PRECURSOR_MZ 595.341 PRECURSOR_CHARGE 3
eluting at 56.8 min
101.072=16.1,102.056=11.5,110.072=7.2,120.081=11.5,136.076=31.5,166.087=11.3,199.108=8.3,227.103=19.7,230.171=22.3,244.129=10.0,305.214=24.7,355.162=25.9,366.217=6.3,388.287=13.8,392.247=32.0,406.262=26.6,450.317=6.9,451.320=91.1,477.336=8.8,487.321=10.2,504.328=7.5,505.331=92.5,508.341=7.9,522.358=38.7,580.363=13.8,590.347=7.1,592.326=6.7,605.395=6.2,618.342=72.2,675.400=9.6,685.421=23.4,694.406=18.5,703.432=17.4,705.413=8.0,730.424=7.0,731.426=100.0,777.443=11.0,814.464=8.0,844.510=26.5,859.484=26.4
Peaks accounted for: 451.320 = y1 +K(tmtpro), 580.363 = y2 +E, 694.406 = y3 +N, 392.247 = b1 +(tmtpro)-S, 618.342 = b3 +PE, 731.426 = b4 +L, 844.510 = b5 +L, 777.443 = y4-CH4SO, 590.347 = a3, 703.432 = a4, 102.056 = E immonium, 305.214 = cleaved tag
Peptide matches:
  (tmtpro)-SPELLVM(ox)NEK(tmtpro): high
Mods: a TMTpro tag on the N-terminus, oxidation on M7 and a TMTpro tag on K10; Formula: C66[13C]14H136N14[15N]4O24S; Monoisotopic mass: 1783.0047 Da; Bond coverage: 7 of 9

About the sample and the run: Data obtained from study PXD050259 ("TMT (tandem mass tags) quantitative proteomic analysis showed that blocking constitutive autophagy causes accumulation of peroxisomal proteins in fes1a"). The sample derives from Arabidopsis thaliana. Experimental condition: material: seedlings; medium: MS solid medium. Digestion was done with trypsin. Spectra from Q Exactive HF, fragmentation method HCD.